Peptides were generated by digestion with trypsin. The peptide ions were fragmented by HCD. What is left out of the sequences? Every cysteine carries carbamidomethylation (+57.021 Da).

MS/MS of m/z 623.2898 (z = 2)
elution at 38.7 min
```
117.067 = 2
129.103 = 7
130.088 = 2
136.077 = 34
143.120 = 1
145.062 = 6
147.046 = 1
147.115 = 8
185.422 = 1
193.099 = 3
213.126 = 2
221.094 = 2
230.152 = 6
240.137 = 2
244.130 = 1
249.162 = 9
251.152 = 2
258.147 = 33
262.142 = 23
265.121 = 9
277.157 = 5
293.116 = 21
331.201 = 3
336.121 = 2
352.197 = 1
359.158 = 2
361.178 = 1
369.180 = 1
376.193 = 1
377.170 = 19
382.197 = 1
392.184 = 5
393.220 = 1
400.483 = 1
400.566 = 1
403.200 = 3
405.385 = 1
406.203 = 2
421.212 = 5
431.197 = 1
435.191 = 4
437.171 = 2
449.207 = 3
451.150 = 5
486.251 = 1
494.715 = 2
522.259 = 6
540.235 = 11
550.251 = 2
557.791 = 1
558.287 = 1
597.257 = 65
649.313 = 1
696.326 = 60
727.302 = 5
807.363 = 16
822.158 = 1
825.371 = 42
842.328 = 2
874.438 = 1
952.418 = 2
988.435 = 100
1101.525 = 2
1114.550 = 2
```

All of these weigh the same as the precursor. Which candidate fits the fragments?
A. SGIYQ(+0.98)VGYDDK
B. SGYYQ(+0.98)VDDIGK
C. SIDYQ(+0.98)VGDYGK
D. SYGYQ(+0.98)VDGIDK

Final answer: A, SGIYQ(+0.98)VGYDDK.

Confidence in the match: secure, 99%
Peak annotations: {"a(2)": 117.067, "y(1)-18": 129.103, "y(1)-17": 130.088, "imm(Y)": 136.077, "b(2)": 145.062, "y(1)": 147.115, "internal GY-28": 193.099, "internal GY": 221.094, "a(3)": 230.152, "b(3)-18": 240.137, "y(2)-18": 244.130, "internal IY-28": 249.162, "b(3)": 258.147, "y(2)": 262.142, "internal YQ(+0.98)-28": 265.121, "internal IY": 277.157, "internal YQ(+0.98)": 293.116, "internal GYD": 336.121, "y(3)-18": 359.158, "y(3)": 377.170, "internal YQ(+0.98)V": 392.184, "a(4)": 393.220, "b(4)-18": 403.200, "internal IYQ(+0.98)": 406.203, "b(4)": 421.212, "internal VGYD": 435.191, "internal YQ(+0.98)VG": 449.207, "internal GYDD": 451.150, "a(5)": 522.259, "y(4)": 540.235, "b(5)": 550.251, "y(5)": 597.257, "y(6)": 696.326, "y(7)-18": 807.363, "y(7)": 825.371, "y(8)": 988.435, "y(9)": 1101.525}